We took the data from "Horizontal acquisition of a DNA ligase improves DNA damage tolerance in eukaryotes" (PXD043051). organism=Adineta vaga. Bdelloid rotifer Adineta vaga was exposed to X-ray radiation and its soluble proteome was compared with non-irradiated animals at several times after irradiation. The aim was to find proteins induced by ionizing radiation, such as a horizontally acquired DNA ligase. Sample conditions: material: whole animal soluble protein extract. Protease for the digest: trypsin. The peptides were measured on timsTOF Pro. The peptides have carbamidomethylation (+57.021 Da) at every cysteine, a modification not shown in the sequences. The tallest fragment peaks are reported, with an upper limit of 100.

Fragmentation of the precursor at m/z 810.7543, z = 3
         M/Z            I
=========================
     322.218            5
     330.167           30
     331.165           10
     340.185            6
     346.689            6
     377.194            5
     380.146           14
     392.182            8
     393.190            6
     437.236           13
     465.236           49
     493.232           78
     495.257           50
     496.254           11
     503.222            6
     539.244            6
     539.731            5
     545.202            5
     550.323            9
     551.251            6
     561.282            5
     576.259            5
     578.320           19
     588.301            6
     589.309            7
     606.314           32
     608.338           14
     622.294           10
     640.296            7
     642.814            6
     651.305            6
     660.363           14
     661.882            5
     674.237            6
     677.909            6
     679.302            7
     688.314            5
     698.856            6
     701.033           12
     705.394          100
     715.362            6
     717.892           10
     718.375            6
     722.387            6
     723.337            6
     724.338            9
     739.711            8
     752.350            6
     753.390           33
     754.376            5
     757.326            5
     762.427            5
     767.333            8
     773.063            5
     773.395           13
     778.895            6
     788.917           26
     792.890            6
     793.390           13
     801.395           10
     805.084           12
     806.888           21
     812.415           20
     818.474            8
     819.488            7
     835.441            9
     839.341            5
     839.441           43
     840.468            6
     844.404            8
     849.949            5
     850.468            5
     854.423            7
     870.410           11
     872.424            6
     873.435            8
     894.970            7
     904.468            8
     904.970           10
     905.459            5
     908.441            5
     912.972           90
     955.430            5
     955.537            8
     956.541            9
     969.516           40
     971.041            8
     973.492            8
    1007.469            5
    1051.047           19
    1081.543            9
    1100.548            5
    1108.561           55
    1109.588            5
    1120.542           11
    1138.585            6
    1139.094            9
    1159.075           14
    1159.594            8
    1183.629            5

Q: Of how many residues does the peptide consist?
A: Residues: 21.

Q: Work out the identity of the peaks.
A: 495.257 [y4]; 608.338 [y5]; 705.394 [y6]; 818.474 [y7]; 955.537 [y8]; 660.363 [y11++]; 969.516 [y17++]; 1051.047 [y18++]; 701.033 [y18+++]; 1108.561 [y19++]; 1159.075 [y20++]; 773.063 [y20+++]; 330.167 [b3]; 493.232 [b4]; 806.888 [b14++]; 1081.543 [b19++]; 854.423 [b15-H2O++]; 465.236 [a4]; 805.084 [p-NH3+++]; 340.185 [LPE internal]; 380.146 [TDY internal]; 437.236 [PLPE internal]; 550.323 [PLPEI internal]; 773.395 [y20+++ iso1]; 956.541 [y8 iso1]

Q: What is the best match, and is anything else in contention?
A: ITDYVFTAAEHNIHIPLPEIH (confidence 99%)